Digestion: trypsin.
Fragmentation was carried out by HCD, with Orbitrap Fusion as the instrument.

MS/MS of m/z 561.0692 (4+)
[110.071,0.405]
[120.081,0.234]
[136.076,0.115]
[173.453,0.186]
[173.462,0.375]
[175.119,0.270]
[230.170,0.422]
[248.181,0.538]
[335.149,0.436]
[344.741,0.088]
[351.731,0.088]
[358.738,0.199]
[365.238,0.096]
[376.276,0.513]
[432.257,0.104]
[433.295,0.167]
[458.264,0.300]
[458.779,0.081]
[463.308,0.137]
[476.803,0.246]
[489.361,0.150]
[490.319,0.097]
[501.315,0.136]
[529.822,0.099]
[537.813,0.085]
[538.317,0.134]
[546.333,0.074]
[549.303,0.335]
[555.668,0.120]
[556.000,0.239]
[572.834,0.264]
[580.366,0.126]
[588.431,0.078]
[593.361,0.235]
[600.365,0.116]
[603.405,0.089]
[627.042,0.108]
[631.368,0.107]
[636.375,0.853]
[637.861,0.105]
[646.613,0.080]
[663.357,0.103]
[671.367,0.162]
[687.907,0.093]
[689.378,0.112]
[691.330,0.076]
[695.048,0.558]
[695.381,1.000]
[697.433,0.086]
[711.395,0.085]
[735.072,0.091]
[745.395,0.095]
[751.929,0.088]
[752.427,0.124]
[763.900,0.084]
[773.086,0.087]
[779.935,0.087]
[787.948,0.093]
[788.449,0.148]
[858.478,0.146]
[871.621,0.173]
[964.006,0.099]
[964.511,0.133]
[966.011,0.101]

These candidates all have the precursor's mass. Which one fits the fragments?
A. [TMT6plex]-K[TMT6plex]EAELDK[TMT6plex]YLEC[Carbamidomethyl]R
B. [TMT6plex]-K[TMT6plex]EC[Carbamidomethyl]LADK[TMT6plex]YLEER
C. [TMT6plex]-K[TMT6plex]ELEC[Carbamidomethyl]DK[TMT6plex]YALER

A, that is, [TMT6plex]-K[TMT6plex]EAELDK[TMT6plex]YLEC[Carbamidomethyl]R.

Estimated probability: 99%
Labelled peaks:
636.38 → b10³⁺
335.15 → y2
230.17 → intact tag
549.30 → y6²⁺
175.12 → y1
572.83 → b6²⁺
556.00 → b8³⁺+i
593.36 → b9³⁺
358.74 → b2²⁺
501.32 → b7³⁺
555.67 → b8³⁺
136.08 → imm. Y
663.36 → y8²⁺
458.78 → b4²⁺